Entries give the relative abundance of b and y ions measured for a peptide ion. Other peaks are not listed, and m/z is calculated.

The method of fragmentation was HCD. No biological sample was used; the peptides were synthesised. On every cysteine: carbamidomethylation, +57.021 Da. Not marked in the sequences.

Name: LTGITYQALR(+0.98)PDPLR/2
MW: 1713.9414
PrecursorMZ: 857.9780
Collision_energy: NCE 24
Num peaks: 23
175.12 3 y1
215.14 6 b2
272.16 7 b3
385.26 29 y3
486.29 8 b5
500.28 2 y4
597.34 100 y5
615.34 1 y10(2+)
649.36 6 b6
665.86 2 y11(2+)
750.91 5 y13(2+)
754.42 31 y6
777.41 9 b7
801.44 2 y14(2+)
848.45 14 b8
867.50 17 y7
938.54 19 y8
961.54 16 b9
1066.60 16 y9
1118.62 20 b10
1229.66 14 y10
1330.71 22 y11
1500.82 2 y13

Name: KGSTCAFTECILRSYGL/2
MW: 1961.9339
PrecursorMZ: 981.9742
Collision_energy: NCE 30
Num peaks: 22
186.12 5 b2
189.12 2 y2
273.16 4 b3
374.20 5 b4
534.23 4 b5
595.32 13 y5
605.27 13 b6
708.40 12 y6
752.34 14 b7
762.87 16 b13(2+)
806.38 6 b14(2+)
821.49 5 y7
853.39 5 b8
887.92 28 b15(2+)
916.43 13 b16(2+)
917.93 3 y16(2+)
981.52 100 y8
1110.56 13 y9
1211.61 25 y10
1358.68 17 y11
1429.71 9 y12
1589.75 3 y13

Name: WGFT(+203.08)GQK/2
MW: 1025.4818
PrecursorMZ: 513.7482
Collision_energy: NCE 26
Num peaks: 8
147.11 32 y1
244.11 55 b2
275.17 22 y2
332.19 89 y3
391.18 13 b3
636.32 23 y4
783.39 52 y5
840.41 100 y6